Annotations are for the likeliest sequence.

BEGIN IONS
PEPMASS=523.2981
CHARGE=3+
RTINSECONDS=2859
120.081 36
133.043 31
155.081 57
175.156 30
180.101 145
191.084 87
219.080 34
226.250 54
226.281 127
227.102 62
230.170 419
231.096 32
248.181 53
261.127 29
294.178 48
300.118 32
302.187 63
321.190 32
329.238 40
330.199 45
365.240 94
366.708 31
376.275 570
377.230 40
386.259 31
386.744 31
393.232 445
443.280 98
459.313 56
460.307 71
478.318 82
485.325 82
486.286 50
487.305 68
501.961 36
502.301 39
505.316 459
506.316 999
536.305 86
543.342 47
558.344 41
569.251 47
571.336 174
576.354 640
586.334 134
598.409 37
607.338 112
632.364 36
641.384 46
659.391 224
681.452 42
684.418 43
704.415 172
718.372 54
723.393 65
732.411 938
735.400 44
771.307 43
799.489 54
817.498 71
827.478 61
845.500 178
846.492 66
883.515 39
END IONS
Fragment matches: 376.28: y1, 505.32: y2, 576.35: y3, 723.39: y4, 393.23: b1, 506.32: b2, 732.41: b4, 845.50: b5, 487.31: y2-H2O, 558.34: y3-H2O, 659.39: y4-CH4SO, 827.48: b5-H2O, 365.24: a1, 478.32: a2, 704.42: a4, 817.50: a5, 501.96: prec-CH4SO^3+, 191.08: internal-M[Oxidation]A-CO, 219.08: internal-M[Oxidation]A, 227.10: internal-PE, 261.13: internal-LM[Oxidation], 230.17: cleaved tag
Putative peptide: [TMT6plex]-YLPELM[Oxidation]AEK[TMT6plex]
Confidence: 99%
Molecular formula: C66[13C]8H120N12[15N]2O20S
Theoretical neutral mass: 1566.8733 Da
Matched intensity: 70%
Bond coverage: 7 of 8
Neutral mass: 1566.872 Da

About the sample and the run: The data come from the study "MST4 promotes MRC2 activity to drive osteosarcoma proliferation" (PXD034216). Origin (species): Homo sapiens. Conditions of this sample: strain: SaOS-2; material: osteosarcoma cells; tmt mix: MST4 overexpression and empty vector control, three replicates each. Protease for the digest: trypsin. Acquisition: HCD on Orbitrap Fusion.